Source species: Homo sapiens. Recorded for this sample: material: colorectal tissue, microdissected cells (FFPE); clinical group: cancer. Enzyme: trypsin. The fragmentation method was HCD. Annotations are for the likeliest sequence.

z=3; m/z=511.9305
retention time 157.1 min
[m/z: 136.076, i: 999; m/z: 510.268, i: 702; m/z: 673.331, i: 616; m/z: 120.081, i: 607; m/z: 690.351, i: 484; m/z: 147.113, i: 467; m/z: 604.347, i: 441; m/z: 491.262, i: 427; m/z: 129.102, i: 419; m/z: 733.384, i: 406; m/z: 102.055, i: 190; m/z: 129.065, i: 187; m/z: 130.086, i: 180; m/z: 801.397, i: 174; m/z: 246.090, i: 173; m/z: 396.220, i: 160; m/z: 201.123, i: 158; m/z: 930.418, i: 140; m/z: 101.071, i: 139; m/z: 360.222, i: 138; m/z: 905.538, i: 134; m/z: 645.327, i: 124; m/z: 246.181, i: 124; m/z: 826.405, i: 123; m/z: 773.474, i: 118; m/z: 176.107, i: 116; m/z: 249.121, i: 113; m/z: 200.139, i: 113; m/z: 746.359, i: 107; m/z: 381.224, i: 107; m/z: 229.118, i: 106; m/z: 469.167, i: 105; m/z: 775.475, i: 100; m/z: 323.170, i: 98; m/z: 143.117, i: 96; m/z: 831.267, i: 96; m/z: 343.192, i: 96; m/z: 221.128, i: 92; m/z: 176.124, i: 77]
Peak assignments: {"immonium Y": 136.076, "b4": 510.268, "b5": 673.331, "y1": 147.113, "y5": 604.347, "y4": 491.262, "y1-H2O": 129.102, "y6": 733.384, "immonium E": 102.055, "y1-NH3": 130.086, "b6": 801.397, "internal-MN": 246.090, "b7": 930.418, "immonium Q": 101.071, "y3": 360.222, "y2": 246.181, "b3": 381.224, "y3-NH3": 343.192}
Top candidate: [Gln->pyro-Glu]-QLREYQELMNVK, near certain, 99%
Mods: cyclisation to pyroglutamate on the N-terminus
Chemical formula: C67H108N18O21S
Intensity explained: 64%
Protein match: Keratin, type II cytoskeletal 8 (KRT8, P05787)
Order taken from the database: Q1-R3